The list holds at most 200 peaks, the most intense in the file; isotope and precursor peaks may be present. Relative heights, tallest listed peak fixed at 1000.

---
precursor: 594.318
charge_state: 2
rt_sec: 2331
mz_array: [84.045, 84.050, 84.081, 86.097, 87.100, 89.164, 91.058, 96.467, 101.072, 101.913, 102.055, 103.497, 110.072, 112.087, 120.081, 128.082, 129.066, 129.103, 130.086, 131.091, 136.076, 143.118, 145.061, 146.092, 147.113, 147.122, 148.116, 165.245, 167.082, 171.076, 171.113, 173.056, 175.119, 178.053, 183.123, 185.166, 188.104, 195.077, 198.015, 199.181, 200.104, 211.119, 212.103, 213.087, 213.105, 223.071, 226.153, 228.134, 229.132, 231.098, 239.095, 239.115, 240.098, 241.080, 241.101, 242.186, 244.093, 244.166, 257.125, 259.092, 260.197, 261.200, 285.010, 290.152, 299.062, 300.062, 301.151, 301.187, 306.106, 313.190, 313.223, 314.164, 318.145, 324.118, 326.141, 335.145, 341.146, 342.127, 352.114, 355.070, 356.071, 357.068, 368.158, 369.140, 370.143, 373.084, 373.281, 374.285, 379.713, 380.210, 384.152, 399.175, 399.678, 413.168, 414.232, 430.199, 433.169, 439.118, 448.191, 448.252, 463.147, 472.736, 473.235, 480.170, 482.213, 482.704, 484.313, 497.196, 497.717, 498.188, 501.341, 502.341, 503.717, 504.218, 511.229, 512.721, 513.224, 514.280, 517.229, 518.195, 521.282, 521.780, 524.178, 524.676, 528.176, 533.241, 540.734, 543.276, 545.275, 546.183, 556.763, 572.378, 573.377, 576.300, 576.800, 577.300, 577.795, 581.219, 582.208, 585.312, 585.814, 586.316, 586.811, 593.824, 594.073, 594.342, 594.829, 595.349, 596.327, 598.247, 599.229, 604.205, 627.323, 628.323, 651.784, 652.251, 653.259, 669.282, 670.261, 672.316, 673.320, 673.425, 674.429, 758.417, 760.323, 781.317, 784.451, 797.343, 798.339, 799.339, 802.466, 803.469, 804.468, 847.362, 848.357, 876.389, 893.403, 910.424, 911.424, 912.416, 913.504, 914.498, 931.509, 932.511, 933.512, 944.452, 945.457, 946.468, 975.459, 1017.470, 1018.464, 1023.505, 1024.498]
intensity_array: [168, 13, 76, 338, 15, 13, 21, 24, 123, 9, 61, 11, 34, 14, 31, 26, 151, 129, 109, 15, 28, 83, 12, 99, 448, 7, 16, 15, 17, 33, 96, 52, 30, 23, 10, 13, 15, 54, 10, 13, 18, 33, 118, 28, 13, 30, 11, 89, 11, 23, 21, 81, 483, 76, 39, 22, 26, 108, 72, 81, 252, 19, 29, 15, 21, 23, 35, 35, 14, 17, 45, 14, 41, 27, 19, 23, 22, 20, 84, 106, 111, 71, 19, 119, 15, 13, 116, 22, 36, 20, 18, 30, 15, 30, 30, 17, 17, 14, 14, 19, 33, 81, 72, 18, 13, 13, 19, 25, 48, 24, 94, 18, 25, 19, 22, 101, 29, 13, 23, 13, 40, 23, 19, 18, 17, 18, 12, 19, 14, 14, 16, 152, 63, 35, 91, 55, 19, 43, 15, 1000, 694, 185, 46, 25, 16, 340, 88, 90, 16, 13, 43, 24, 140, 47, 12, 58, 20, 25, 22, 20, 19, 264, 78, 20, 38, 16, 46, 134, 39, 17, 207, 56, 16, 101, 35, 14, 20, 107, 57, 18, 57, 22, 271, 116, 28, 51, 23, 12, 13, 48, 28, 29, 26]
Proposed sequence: QQEETAQIIK
Probability correct: 0.99
Share of listed intensity explained: 59% | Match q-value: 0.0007 | Source protein: Glucuronosyltransferase (WBGene00092792, A0A2A6BDX8) | Order not shown by the fragments: none
Interpreted peaks:
y1	147.113
y2	260.197
y3	373.281
y4	501.341
y5	572.378
y6	673.425
y7	802.466
y8	931.509
b2	257.125
y1-H2O	129.103
y1-NH3	130.086
y2-H2O	242.186
y4-NH3	484.313
y7-H2O	784.451
y8-H2O	913.504
y9-H2O²⁺	521.282
b2-H2O	239.115
b2-NH3	240.098
b3-H2O	368.158
b3-NH3	369.140
b4-H2O	497.196
b4-NH3	498.188
b5-H2O	598.247
b5-NH3	599.229
b6-H2O	669.282
b7-H2O	797.343
b8-H2O	910.424
b9-H2O	1023.505
a1	101.072
a2	229.132
prec-H2O²⁺	585.312
int. AQ	200.104
int. ET-H2O	213.087
int. ET	231.098
int. EE-H2O	241.080
int. EE	259.092
int. TAQ	301.151
int. AQI	313.190
Imm-E-H2O	84.045
Imm-K-NH3	84.081
Imm-L/I	86.097
Imm-E	102.055
Imm-L/I iso1	87.100
y1-NH3 iso1	131.091
y1 iso1	148.116
b2-NH3 iso1	241.101
y2 iso1	261.200
b3-NH3 iso1	370.143
y3 iso1	374.285
y4 iso1	502.341
y9-H2O²⁺ iso1	521.780
y5 iso1	573.377
prec-H2O²⁺ iso1	585.814
prec-H2O²⁺ iso2	586.316
y6 iso1	674.429
y7 iso1	803.469
y7 iso2	804.468
b8-H2O iso1	911.424
y8 iso1	932.511
y8 iso2	933.512

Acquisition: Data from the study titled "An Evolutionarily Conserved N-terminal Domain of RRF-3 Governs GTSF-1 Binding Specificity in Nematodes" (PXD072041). Species listed for the study: Caenorhabditis briggsae and Pristionchus pacificus. Experimental condition: material: whole animals (gravid adults); genotype: wild type; treatment: IgG control (rabbit IgG); time: adult; extract: immunoprecipitation. The protein sample was treated with trypsin for digestion. For these measurements the instrument was Q Exactive Plus and fragmentation was done by HCD.